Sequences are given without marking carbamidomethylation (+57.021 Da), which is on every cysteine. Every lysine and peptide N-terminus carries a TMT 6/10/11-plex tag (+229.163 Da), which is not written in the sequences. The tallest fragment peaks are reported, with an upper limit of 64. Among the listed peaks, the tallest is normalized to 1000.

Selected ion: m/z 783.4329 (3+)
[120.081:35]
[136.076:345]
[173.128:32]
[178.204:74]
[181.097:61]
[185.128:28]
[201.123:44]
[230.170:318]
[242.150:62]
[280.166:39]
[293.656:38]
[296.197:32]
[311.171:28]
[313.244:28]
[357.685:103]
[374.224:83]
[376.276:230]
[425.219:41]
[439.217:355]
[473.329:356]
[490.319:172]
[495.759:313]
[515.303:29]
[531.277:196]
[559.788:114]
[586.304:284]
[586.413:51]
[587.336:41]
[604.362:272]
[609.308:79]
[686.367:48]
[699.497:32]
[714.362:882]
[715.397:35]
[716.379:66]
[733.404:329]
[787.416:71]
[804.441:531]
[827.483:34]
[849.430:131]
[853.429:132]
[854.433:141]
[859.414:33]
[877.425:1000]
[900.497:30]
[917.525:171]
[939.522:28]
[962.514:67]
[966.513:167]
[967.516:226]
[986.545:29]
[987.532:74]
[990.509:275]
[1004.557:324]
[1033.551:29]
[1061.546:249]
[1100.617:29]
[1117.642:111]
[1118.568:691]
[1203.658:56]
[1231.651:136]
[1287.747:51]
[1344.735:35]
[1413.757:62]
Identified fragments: Imm-Y (136.076); LS-CO internal (173.128); LA internal (185.128); LS internal (201.123); whole tag (230.170); LAG internal (242.150); b2 (374.224); y1 (376.276); y2 (490.319); b4 (586.304); y3-NH3 (587.336); y3 (604.362); a5 (686.367); b5 (714.362); y4-H2O (715.397); y4-NH3 (716.379); y4 (733.404); y5-NH3 (787.416); y5 (804.441); a6 (849.430); b6-H2O (859.414); b6 (877.425); y6-NH3 (900.497); y6 (917.525); a7 (962.514); y7-H2O (986.545); y7-NH3 (987.532); b7 (990.509); y7 (1004.557); a8 (1033.551); b8 (1061.546); y8-NH3 (1100.617); y8 (1117.642); b9 (1118.568); a10 (1203.658); b10 (1231.651); y10 (1287.747); b11 (1344.735); b12-H2O (1413.757)
Best candidate: GSPDQYLAGLLSLAENNK
Conf.: 0.99
Monoisotopic mass: 2347.2789 Da
Intensity explained: 73%
Bonds covered: 15 of 17
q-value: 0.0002
From protein: Deoxyribonuclease TATDN1 (Tatdn1, Q6P8M1)
Organism: Mus musculus
Observed mass: 2347.277 Da

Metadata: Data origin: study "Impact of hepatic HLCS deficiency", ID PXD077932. The sample under study is from Mus musculus. Proteolysis: trypsin. Instrument = Orbitrap Fusion Lumos; fragmentation = HCD.